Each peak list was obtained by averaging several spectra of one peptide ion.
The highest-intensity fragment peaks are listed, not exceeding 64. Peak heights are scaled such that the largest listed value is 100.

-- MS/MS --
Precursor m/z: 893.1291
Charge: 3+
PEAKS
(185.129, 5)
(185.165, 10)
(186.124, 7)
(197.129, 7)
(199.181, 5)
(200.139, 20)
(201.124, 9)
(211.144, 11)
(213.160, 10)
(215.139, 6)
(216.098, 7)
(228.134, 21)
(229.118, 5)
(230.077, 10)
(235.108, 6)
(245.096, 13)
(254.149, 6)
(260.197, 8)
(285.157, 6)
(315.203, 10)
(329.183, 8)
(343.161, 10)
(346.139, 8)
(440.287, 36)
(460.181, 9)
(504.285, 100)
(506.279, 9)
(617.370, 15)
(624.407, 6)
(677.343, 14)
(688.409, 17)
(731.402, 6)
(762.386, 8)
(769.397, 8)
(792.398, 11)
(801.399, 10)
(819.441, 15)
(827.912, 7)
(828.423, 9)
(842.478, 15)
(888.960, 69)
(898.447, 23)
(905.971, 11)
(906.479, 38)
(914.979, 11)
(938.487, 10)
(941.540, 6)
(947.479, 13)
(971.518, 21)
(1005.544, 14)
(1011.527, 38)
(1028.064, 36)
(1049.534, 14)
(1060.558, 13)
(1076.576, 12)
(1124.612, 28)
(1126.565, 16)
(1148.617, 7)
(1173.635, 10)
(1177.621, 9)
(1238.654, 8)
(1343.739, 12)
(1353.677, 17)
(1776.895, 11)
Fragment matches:
ion	m/z
y2	260.197
y4	504.285
y5	617.370
y6	688.409
y7	819.441
y8	906.479
y9	1005.544
y10	1076.576
y11	1177.621
b2	228.134
b3	285.157
b7	769.397
b8	898.447
b9	1011.527
b10	1124.612
b11	1238.654
b12	1353.677
b12 2+	677.343
b14 2+	801.399
y4-CH4SO	440.287
y6-CH4SO	624.407
y8-CH4SO	842.478
y9-CH4SO	941.540
b14-H2O 2+	792.398
b15-H2O 2+	827.912
a2	200.139
internal AI	185.129
internal IP	211.144
internal ND	230.077
internal FS	235.108
internal PM(+15.99)	245.096
internal IND	343.161
b15-H2O 2+ 13C	828.423
Best match: NLGFSHLEIINDFTAVSMAIPM(+15.99)LK [99%]
Mods: oxidation on M22 | Monoisotopic mass: 2676.3655 Da | Matched intensity: 60% | Residues the ladder does not order: N1-L2, F4-L7, P21-M22, L23-K24

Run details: The sample comes from Escherichia coli. Peptides were fragmented with HCD.